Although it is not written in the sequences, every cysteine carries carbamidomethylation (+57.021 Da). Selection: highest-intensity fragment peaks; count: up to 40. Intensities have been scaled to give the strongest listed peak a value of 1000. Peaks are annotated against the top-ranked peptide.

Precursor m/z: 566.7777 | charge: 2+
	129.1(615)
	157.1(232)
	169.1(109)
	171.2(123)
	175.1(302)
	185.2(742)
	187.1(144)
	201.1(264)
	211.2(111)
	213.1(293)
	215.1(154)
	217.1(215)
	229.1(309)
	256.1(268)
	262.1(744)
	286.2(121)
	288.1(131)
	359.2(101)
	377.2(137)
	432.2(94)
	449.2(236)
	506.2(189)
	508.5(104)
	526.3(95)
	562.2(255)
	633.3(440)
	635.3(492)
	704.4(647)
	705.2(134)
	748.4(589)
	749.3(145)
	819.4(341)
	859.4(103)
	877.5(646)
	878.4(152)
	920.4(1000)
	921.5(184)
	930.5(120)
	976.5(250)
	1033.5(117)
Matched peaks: 175.1 (y1) | 262.1 (y2) | 377.2 (y3) | 506.2 (y4) | 635.3 (y5) | 748.4 (y6) | 877.5 (y7) | 976.5 (y8) | 157.1 (b2) | 256.1 (b3) | 359.2 (y3-H2O) | 859.4 (y7-H2O) | 129.1 (a2) | 749.3 (y6 M+1) | 878.4 (y7 M+1)
ID: GVVEIEEDSR [99%]
PTMs: none; Formula: C46H77N13O20; Monoisotopic mass: 1131.5408 Da; Precursor error: +0.1 ppm; Intensity explained: 43%; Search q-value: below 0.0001; Protein: DNA gyrase subunit A (gyrA, P48354); Protein positions: 256-265; Stretches of unproven order: G1-V2

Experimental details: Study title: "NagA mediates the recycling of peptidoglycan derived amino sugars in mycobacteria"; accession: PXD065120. Sample origin: Mycolicibacterium smegmatis. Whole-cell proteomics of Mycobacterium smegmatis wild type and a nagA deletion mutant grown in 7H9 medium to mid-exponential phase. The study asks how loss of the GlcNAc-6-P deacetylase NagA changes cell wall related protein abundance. The sample: material: whole cells; medium: Middlebrook 7H9; time: mid-exponential phase (OD600 0.8); genotype: nagA deletion mutant. Enzyme: trypsin. The instrument was Orbitrap Fusion. Low-resolution MS/MS; allow 0.5 m/z on fragment masses.